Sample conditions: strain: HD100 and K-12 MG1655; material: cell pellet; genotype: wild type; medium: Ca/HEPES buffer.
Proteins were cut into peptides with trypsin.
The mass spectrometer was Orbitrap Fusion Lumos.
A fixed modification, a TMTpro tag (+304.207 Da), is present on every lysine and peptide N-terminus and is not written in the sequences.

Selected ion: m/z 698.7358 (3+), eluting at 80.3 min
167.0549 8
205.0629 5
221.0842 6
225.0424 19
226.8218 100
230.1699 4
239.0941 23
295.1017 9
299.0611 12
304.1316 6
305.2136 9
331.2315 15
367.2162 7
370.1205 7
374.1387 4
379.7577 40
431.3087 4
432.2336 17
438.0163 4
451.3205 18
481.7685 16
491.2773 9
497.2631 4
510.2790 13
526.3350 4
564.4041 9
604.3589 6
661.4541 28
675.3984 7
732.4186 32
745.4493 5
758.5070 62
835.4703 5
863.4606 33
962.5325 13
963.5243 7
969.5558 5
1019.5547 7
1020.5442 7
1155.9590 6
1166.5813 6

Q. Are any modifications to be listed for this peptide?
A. Yes. Present: oxidation on M9.

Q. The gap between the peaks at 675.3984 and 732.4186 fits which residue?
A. The two peaks differ by 57.0202; this matches glycine (G), residue mass 57.0215.

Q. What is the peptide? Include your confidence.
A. GEIAGMVGM[+15.9949]VAPPLK
Confidence: 99%
Also possible: n/a

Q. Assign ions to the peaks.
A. 451.3205 y_1, 564.4041 y_2, 661.4541 y_3, 331.2315 y_3 2+, 758.5070 y_4, 379.7577 y_4 2+, 491.2773 b_2, 604.3589 b_3, 675.3984 b_4, 732.4186 b_5, 863.4606 b_6, 962.5325 b_7, 1019.5547 b_8, 1166.5813 b_9, 835.4703 a_6, 205.0629 int(GM[+15.9949]), 304.1316 int(VGM[+15.9949]), 305.2136 cleaved tag

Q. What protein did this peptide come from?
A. Putative chemotaxis protein CheX (cheX, Q6MM24), residues 52 to 66.